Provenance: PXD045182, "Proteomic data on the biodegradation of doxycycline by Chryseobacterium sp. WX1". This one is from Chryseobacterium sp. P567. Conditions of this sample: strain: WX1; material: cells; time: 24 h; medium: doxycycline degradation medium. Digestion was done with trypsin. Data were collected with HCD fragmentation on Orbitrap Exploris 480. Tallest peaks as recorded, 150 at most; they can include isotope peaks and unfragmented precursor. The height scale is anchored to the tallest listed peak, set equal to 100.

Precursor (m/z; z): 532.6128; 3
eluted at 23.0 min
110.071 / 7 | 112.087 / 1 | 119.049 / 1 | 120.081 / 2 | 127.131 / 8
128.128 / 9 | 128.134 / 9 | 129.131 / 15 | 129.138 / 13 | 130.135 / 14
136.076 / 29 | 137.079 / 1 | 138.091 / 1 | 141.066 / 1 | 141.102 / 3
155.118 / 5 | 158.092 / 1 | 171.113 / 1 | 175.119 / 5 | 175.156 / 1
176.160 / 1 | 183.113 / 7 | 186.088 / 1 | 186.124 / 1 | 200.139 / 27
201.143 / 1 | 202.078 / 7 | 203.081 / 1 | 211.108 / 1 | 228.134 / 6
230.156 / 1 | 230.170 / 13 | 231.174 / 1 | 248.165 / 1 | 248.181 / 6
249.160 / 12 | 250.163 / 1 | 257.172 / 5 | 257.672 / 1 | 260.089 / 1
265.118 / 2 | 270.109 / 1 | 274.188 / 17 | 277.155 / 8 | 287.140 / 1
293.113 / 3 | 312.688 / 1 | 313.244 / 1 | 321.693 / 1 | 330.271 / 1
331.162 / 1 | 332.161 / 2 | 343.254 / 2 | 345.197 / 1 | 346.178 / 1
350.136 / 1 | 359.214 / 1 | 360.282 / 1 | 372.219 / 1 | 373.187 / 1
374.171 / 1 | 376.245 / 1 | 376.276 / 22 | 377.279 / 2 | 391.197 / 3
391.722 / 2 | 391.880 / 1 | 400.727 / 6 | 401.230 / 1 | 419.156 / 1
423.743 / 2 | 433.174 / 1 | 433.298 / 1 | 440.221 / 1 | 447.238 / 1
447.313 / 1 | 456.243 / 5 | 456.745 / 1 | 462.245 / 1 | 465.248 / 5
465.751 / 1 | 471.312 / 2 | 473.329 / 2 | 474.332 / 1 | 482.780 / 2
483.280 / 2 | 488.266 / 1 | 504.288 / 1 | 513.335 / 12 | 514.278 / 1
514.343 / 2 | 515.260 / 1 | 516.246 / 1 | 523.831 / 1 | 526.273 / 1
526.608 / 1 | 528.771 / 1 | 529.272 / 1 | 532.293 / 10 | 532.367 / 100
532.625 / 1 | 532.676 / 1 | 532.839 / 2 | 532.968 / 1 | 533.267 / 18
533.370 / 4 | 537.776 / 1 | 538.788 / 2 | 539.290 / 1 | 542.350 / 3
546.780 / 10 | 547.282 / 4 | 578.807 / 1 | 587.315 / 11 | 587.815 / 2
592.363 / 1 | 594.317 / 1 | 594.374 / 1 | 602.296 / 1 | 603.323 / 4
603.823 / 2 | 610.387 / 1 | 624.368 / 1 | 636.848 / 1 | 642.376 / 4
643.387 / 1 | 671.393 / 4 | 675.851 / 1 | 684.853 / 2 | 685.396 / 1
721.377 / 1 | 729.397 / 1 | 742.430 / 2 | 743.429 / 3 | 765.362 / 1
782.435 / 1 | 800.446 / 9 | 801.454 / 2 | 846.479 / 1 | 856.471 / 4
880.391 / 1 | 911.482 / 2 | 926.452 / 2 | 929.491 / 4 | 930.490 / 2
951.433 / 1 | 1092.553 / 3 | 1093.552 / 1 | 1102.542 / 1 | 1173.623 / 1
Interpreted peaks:
376.276,y1
513.335,y2
257.172,y2 2+
642.376,y3
321.693,y3 2+
743.429,y4
372.219,y4 2+
800.446,y5
400.727,y5 2+
929.491,y6
465.248,y6 2+
1092.553,y7
546.780,y7 2+
603.323,y8 2+
684.853,y9 2+
228.134,b2
391.197,b3
624.368,y3-H2O
312.688,y3-H2O 2+
782.435,y5-H2O
391.722,y5-H2O 2+
911.482,y6-H2O
456.243,y6-H2O 2+
537.776,y7-H2O 2+
594.317,y8-H2O 2+
675.851,y9-H2O 2+
211.108,b2-NH3
373.187,b3-H2O
374.171,b3-NH3
200.139,a2
526.608,parent-H2O 3+
249.160,internal LY-CO
265.118,internal YE-CO
277.155,internal LY
293.113,internal YE
350.136,internal YEG
440.221,internal YLY
110.071,imm H
136.076,imm Y
230.170,cleaved tag
127.131,reporter ion
128.128,reporter ion
128.134,reporter ion
129.131,reporter ion
129.138,reporter ion
130.135,reporter ion
137.079,imm Y M+1
201.143,a2 M+1
231.174,cleaved tag M+1
250.163,internal LY-CO M+1
257.672,y2 2+ M+1
377.279,y1 M+1
401.230,y5 2+ M+1
456.745,y6-H2O 2+ M+1
465.751,y6 2+ M+1
547.282,y7 2+ M+1
603.823,y8 2+ M+1
801.454,y5 M+1
930.490,y6 M+1
1093.552,y7 M+1
Best match: NLYLYEGTEHK(+229.16)
Conf.: secure
Alternative assignments: -
Mods: a TMT 6/10/11-plex tag on K11; Error: -1.8 ppm; Neutral mass: 1594.817 Da; Order taken from the database: N1-L2